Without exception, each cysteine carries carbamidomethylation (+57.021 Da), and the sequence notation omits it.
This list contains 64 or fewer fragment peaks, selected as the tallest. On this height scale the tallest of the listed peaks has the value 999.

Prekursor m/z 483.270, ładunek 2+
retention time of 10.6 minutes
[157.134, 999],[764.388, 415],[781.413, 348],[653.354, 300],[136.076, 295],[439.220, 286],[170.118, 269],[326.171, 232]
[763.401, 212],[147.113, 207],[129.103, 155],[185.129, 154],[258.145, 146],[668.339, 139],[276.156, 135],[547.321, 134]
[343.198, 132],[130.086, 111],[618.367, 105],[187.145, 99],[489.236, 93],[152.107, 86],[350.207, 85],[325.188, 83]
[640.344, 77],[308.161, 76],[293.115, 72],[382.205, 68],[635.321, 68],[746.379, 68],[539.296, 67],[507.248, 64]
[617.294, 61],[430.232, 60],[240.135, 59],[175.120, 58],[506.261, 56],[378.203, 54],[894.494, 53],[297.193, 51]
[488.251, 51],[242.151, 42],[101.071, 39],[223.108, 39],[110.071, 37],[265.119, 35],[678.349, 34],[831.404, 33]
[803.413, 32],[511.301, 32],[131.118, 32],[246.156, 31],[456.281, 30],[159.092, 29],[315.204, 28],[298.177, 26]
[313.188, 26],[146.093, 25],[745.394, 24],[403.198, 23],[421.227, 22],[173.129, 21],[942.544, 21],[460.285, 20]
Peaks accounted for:
y1	147.11
y2	276.16
y3	439.22
y4	653.35
y5	781.41
y6	894.49
b2	185.13
b3	313.19
y1-H2O	129.10
y1-NH3	130.09
y2-H2O	258.15
y5-H2O	763.40
y5-NH3	764.39
y5-H2O 2+	382.21
a2	157.13
int(LQ)	242.15
int(YE-CO)	265.12
int(YE)	293.12
int(QK(hib)-CO)	315.20
int(QK(hib))	343.20
int(K(hib)Y-CO)	350.21
int(K(hib)Y)	378.20
int(LQK(hib))	456.28
int(K(hib)YE-H2O)	489.24
int(QK(hib)Y)	506.26
int(K(hib)YE)	507.25
Q immonium	101.07
Y immonium	136.08
Best candidate: ALQK(hib)YEK
Match probability: 0.90
Modifications: hydroxyisobutyrylation on K4
Chemical formula: C44H72N10O14
Explained intensity: 67%
Bond coverage: 6 of 6
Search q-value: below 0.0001
Protein: T-complex protein 1 subunit epsilon (Cct5, P80316)
Taxon: Mus musculus

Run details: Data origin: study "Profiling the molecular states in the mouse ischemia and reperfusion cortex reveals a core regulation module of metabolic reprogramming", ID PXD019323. The material is from Mus musculus. Proteins were digested with trypsin. Instrument: Q Exactive Plus; fragmentation: HCD.